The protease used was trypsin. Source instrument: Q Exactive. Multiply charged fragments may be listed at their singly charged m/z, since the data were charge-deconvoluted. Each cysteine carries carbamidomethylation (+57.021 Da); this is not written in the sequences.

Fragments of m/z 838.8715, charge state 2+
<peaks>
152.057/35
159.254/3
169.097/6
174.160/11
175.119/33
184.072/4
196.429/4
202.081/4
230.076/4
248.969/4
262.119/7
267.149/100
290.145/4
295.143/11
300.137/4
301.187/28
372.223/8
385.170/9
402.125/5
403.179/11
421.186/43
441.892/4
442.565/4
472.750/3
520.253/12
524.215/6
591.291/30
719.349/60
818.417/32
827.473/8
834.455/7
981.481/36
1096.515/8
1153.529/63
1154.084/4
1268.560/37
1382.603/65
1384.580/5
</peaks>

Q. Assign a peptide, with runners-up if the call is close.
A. FFNDGDYVQAVMDR
ID confidence: firm

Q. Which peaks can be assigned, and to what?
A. 175.119 -> y1 +R, 290.145 -> y2 +D, 421.186 -> y3 +M, 520.253 -> y4 +V, 591.291 -> y5 +A, 719.349 -> y6 +Q, 818.417 -> y7 +V, 981.481 -> y8 +Y, 1096.515 -> y9 +D, 1153.529 -> y10 +G, 1268.560 -> y11 +D, 1382.603 -> y12 +N, 295.143 -> b2 +FF, 524.215 -> b4 +ND, 403.179 -> y3-H2O, 267.149 -> a2, 202.081 -> internal ND-CO, 230.076 -> internal ND, 262.119 -> internal FN, 402.125 -> internal NDGD

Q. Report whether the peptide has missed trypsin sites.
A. No missed cleavages.

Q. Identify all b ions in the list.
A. b2 and b4.

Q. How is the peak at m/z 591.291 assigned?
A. The peak at m/z 591.291 is y5: the last 5 residues (AVMDR), charge 1+.